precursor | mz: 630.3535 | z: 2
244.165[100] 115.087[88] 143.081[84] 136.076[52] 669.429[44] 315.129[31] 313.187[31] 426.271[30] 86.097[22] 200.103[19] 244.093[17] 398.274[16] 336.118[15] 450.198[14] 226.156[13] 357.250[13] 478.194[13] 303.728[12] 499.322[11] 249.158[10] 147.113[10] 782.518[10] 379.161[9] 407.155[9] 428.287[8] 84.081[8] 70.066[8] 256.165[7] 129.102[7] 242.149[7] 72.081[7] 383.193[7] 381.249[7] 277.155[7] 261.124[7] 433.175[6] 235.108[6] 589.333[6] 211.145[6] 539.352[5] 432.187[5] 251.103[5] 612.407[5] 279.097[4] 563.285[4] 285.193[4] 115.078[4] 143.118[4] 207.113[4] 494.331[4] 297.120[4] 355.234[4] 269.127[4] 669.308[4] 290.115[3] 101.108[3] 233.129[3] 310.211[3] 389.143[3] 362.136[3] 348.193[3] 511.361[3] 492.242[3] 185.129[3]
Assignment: AAGDYIGLAALPK
How sure: almost certain
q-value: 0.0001; Protein match: Small ribosomal subunit protein uS14 (rpsN, A0A3F3H7H5); Observed mass: 1258.692 Da
Assigned peaks:
  70.07 Imm-P
  84.08 Imm-K-NH3
  86.10 Imm-L/I
  101.11 Imm-K
  115.09 a2
  129.10 y1-H2O
  136.08 Imm-Y
  143.08 b2
  147.11 y1
  185.13 LA internal
  200.10 b3
  211.15 LP internal
  226.16 y2-H2O
  242.15 GLA internal
  244.09 AGD internal
  244.17 y2
  249.16 YI-CO internal
  251.10 DY-CO internal
  256.17 LAA internal
  277.16 YI internal
  279.10 DY internal
  297.12 b4-H2O
  313.19 GLAA internal
  315.13 b4
  336.12 GDY internal
  355.23 IGLA internal
  357.25 y3
  407.16 AGDY internal
  428.29 y4
  450.20 a5
  478.19 b5
  499.32 y5
  612.41 y6
  669.43 y7
  782.52 y8

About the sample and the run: Sample origin: Fructobacillus tropaeoli. Experimental condition: strain: CRL 2034; material: cell-free extract; medium: MRSf; time: 24 h growth; extract: size-exclusion chromatography selenium peak fraction, trypsin digest. The protease used was trypsin. The peptide ions were fragmented by HCD; the mass spectrometer was Q Exactive HF.